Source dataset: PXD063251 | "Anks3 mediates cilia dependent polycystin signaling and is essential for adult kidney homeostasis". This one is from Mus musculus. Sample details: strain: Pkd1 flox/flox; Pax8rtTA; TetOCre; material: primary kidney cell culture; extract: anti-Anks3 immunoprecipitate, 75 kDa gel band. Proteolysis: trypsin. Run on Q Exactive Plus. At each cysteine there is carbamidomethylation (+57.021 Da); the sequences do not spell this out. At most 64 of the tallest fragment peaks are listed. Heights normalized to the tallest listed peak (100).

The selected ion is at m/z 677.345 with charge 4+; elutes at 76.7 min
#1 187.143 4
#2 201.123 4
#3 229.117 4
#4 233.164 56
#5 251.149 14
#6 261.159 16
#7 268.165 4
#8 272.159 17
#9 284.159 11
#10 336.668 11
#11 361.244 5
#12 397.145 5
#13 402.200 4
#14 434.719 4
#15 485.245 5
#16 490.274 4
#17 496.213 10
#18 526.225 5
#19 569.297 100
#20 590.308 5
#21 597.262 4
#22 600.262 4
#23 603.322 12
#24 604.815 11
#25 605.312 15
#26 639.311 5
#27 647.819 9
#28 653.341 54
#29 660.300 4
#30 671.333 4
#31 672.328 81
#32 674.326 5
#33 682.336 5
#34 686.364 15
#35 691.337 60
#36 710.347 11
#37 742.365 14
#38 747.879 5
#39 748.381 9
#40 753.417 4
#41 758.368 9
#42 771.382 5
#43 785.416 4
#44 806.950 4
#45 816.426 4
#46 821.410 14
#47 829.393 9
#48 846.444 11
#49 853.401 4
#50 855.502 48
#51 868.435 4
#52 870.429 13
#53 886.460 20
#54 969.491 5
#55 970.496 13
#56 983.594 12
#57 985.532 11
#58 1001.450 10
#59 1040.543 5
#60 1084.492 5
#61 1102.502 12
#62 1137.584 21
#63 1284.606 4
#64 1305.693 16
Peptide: TKGDTPASAGDTLSVPAPAVQHEDTIK (firm, 99%)
Calculated mass: 2705.3508 Da | Explained intensity: 38% | Taxon: Mus musculus | Observed mass: 2705.351 Da
Ion assignments: 569.297 = y10^2+, 653.341 = y12^2+, 1137.584 = y10, 1305.693 = y12, 605.312 = y5, 742.365 = y6, 870.429 = y7, 1102.502 = b12, 284.159 = int(SVP), 604.815 = y11^2+, 1001.450 = b11, 758.368 = b8, 829.393 = b9, 361.244 = y3, 969.491 = y8, 1040.543 = y9, 485.245 = y8^2+, 1084.492 = b12-H2O, 268.165 = int(VPA), 853.401 = y7-NH3, 1284.606 = b14-H2O, 671.333 = b7, 402.200 = b4